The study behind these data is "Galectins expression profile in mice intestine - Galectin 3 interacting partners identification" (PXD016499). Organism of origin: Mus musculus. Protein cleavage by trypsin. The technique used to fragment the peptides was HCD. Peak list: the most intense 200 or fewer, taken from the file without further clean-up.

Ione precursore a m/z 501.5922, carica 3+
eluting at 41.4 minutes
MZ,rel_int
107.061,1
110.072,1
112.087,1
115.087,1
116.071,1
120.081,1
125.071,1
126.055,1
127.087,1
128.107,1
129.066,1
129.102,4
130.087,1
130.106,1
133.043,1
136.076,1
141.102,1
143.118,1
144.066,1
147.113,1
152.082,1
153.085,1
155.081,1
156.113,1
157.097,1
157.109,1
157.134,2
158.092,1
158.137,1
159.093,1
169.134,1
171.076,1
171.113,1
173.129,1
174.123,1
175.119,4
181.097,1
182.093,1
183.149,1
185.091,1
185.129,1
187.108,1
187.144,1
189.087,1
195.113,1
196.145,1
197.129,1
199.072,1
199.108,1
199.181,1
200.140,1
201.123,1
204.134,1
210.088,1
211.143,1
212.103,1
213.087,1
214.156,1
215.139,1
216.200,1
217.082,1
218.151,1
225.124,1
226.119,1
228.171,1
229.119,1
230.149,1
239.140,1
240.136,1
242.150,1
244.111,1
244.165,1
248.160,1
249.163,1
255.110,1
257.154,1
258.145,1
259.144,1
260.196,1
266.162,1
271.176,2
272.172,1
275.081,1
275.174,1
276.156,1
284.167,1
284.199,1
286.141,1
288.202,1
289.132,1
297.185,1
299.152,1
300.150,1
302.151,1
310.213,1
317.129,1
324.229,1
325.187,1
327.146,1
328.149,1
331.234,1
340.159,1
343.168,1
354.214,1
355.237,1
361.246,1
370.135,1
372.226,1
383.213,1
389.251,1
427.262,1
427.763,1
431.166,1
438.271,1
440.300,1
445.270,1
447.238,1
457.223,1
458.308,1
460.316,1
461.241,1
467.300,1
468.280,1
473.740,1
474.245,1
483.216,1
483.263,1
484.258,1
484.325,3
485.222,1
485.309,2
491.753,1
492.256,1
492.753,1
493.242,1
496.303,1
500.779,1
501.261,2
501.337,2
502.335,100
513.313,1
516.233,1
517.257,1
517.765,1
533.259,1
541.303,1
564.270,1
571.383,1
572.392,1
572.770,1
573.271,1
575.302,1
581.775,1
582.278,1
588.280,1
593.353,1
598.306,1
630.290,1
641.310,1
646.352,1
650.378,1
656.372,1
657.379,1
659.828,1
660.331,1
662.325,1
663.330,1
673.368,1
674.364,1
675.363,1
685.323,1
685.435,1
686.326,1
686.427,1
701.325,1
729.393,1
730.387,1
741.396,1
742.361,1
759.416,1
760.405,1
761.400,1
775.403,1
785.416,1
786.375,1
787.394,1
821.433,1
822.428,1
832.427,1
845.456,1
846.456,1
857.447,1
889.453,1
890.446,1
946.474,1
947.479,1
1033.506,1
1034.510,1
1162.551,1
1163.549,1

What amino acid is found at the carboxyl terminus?
Lysine, written K.

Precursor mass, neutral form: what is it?
Computed: 1501.755 Da. Method: (m/z − 1.00728) × 3.

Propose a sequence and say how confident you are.
1) ALGVESGGGLSQYHK | 0.99

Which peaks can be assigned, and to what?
[(110.072, "imm H"), (129.102, "y1-H2O"), (130.087, "y1-NH3"), (130.106, "y1-H2O 13C"), (136.076, "imm Y"), (147.113, "y1"), (157.134, "a2"), (158.137, "a2 13C"), (185.129, "b2"), (214.156, "a3"), (240.136, "internal-GLS-H2O"), (242.150, "b3"), (258.145, "internal-GLS"), (266.162, "y2-H2O"), (284.167, "y2"), (286.141, "internal-GVE"), (447.238, "y3"), (473.740, "y9(2+)"), (474.245, "y9(2+) 13C"), (517.257, "y10(2+)"), (572.770, "y11-H2O(2+)"), (573.271, "y11-H2O(2+) 13C"), (575.302, "y4"), (581.775, "y11(2+)"), (582.278, "y11(2+) 13C"), (659.828, "y13(2+)"), (660.331, "y13(2+) 13C"), (662.325, "y5"), (663.330, "y5 13C"), (775.403, "y6"), (832.427, "y7"), (889.453, "y8"), (946.474, "y9"), (947.479, "y9 13C"), (1033.506, "y10"), (1034.510, "y10 13C"), (1162.551, "y11"), (1163.549, "y11 13C")]

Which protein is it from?
[F-actin]-monooxygenase MICAL1 (Mical1, Q8VDP3), residues 36 to 50.